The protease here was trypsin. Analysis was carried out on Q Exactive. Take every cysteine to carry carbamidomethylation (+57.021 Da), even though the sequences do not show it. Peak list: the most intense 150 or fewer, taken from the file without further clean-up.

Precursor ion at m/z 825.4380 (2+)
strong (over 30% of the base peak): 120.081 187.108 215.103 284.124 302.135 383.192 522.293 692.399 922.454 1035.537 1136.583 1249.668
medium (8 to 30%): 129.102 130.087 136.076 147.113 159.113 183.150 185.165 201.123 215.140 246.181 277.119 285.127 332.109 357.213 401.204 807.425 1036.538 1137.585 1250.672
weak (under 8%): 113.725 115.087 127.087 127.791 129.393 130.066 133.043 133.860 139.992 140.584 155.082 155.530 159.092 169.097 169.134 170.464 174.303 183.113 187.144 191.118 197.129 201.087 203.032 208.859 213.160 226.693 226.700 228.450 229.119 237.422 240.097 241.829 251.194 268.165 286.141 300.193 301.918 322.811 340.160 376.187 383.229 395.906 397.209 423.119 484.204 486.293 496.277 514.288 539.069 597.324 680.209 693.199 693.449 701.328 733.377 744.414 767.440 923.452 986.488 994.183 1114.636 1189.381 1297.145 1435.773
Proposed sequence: DVSVLTIDDGIFEVK
Certainty: 0.99
Molecular formula: C74H120N16O26 | Monoisotopic mass: 1648.8560 Da | Precursor mass error: +3.3 ppm | Backbone bonds with an ion: 11 of 14 | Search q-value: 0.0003 | Order not shown by the fragments: D1-V2, G10-I11, F12-E13
Peaks accounted for:
* 120.081 = immonium F
* 129.102 = y1-H2O
* 130.087 = y1-NH3
* 147.113 = y1
* 185.165 = VL-CO internal
* 187.108 = a2
* 187.144 = LT-CO internal
* 197.129 = LT-H2O internal
* 201.123 = ID-CO internal
* 213.160 = VL internal
* 215.103 = b2
* 215.140 = LT internal
* 229.119 = ID internal
* 246.181 = y2
* 277.119 = FE internal
* 284.124 = b3-H2O
* 285.127 = b3-H2O iso1
* 286.141 = DGI internal
* 300.193 = SVL internal
* 302.135 = b3
* 357.213 = y3-H2O
* 376.187 = FEV internal
* 383.192 = b4-H2O
* 401.204 = b4
* 486.293 = a5
* 496.277 = b5-H2O
* 514.288 = b5
* 522.293 = y4
* 597.324 = b6-H2O
* 692.399 = y6
* 807.425 = y7
* 922.454 = y8
* 923.452 = y8 iso1
* 1035.537 = y9
* 1036.538 = y9 iso1
* 1136.583 = y10
* 1137.585 = y10 iso1
* 1249.668 = y11
* 1250.672 = y11 iso1
* 1435.773 = y13